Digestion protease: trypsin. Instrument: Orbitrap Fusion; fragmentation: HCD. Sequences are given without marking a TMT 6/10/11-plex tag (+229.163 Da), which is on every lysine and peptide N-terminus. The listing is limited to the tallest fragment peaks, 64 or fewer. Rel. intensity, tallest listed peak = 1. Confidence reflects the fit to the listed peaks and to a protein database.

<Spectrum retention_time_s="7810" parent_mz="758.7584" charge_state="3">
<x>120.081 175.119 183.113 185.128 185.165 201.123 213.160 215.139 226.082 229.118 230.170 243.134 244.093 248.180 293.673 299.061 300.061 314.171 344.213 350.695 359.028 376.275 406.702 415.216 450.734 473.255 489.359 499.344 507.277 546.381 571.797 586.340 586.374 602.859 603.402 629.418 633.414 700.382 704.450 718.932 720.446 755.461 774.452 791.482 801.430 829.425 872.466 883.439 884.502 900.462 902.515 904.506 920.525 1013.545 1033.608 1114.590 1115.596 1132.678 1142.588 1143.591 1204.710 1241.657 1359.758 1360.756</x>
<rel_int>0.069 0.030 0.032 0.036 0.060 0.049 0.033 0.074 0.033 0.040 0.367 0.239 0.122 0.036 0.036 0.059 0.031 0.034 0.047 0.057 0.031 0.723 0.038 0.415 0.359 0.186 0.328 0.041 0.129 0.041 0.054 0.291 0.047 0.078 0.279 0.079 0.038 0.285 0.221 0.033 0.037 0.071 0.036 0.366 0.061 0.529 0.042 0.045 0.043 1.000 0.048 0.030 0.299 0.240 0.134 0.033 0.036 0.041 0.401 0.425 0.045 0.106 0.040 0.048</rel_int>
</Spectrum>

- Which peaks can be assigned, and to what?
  [(376.275, "y1"), (489.359, "y2"), (603.402, "y3"), (704.450, "y4"), (791.482, "y5"), (920.525, "y6"), (1033.608, "y7"), (1132.678, "y8"), (344.213, "b1"), (473.255, "b2"), (586.340, "b3"), (700.382, "b4"), (829.425, "b5"), (900.462, "b6"), (1013.545, "b7"), (1142.588, "b8"), (1241.657, "b9"), (586.374, "y3-NH3"), (774.452, "y5-NH3"), (902.515, "y6-H2O"), (883.439, "b6-NH3"), (801.430, "a5"), (872.466, "a6"), (1114.590, "a8"), (185.128, "AL internal"), (185.165, "VI-CO internal"), (201.123, "EV-CO internal"), (213.160, "VI internal"), (215.139, "EI-CO internal"), (226.082, "NE-H2O internal"), (229.118, "EV internal"), (243.134, "EI internal"), (244.093, "NE internal"), (314.171, "EAL internal"), (230.170, "tag ion"), (1115.596, "a8 M+1"), (1143.591, "b8 M+1")]

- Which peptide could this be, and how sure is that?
  NEINEALEVIESTNLK, probability 99%

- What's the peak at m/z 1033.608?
  At m/z 1033.608 the ion is y7, which denotes the last 7 residues (IESTNLK), charge 1+.